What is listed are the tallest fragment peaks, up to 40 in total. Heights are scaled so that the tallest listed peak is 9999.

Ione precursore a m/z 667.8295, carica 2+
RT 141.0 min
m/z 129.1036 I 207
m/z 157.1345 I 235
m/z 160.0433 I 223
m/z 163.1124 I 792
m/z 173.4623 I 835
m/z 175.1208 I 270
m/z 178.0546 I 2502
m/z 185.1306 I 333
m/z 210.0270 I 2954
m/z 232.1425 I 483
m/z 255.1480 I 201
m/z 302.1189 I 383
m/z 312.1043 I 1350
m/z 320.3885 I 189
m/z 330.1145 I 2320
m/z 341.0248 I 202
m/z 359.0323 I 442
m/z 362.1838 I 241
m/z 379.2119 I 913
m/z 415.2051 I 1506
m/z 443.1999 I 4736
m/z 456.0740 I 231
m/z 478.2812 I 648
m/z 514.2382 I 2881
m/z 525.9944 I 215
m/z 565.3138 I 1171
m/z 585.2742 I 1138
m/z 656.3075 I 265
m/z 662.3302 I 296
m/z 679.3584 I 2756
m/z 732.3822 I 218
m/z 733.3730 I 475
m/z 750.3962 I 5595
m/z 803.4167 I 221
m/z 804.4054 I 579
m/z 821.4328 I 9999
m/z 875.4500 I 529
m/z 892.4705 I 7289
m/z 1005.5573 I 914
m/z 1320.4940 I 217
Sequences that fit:
1) C[Pyro-carbamidomethyl]SVLAAANSVFGR - likely, 70%
Matched peaks:
* 157.1345 = int. LA-CO
* 175.1208 = y1
* 185.1306 = int. LA
* 232.1425 = y2
* 302.1189 = a3
* 312.1043 = b3-H2O
* 330.1145 = b3
* 362.1838 = y3-NH3
* 379.2119 = y3
* 415.2051 = a4
* 443.1999 = b4
* 478.2812 = y4
* 514.2382 = b5
* 565.3138 = y5
* 585.2742 = b6
* 656.3075 = b7
* 662.3302 = y6-NH3
* 679.3584 = y6
* 732.3822 = y7-H2O
* 733.3730 = y7-NH3
* 750.3962 = y7
* 803.4167 = y8-H2O
* 804.4054 = y8-NH3
* 821.4328 = y8
* 875.4500 = y9-NH3
* 892.4705 = y9
* 1005.5573 = y10

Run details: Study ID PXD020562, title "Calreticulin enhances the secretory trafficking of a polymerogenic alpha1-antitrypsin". Origin (species): Homo sapiens. Experimental condition: strain: Huh7.5; material: hepatoma cells; treatment: transfected with eYFP-ATZ; extract: GFP-Trap pull-down of eYFP-ATZ. Digestion: trypsin. The peptide ions were fragmented by HCD.